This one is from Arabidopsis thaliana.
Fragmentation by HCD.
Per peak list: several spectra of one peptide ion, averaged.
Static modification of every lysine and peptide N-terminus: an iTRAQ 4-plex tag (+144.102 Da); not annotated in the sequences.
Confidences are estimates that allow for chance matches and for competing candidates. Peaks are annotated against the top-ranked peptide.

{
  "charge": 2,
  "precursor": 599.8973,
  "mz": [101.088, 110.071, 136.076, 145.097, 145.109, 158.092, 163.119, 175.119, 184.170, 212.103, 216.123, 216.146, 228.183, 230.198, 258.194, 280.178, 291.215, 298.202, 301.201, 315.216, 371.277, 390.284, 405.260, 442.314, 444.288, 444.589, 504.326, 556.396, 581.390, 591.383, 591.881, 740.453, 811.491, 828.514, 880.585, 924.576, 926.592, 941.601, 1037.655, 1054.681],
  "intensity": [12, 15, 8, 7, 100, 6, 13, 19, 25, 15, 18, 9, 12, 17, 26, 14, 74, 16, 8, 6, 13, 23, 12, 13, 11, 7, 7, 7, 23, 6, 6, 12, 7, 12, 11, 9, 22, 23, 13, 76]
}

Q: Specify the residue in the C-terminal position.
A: K, that is, lysine.

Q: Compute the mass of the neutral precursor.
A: 1197.780 Da; that is (m/z − 1.00728) times 2.

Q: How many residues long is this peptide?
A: The peptide is 8 residues long.

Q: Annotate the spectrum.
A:
y1 +K 291.215
y2 +V 390.284
y3 +N 504.326
y6 +ARP 828.514
y7 +L 941.601
b1 +L 258.194
b2 +L 371.277
b3 +A 442.314
b6 2+ +RPN 405.260
y5-NH3 740.453
y6-NH3 811.491
y7-NH3 924.576
b4-NH3 581.390
a1 230.198
precursor-NH3 2+ 591.383
cleaved tag 145.109
precursor-NH3 2+ isotope 591.881

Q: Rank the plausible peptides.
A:
1) LLARPNVK [0.99]

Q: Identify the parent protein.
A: Thiamine thiazole synthase, chloroplastic (THI1, Q38814), residues 173 to 180.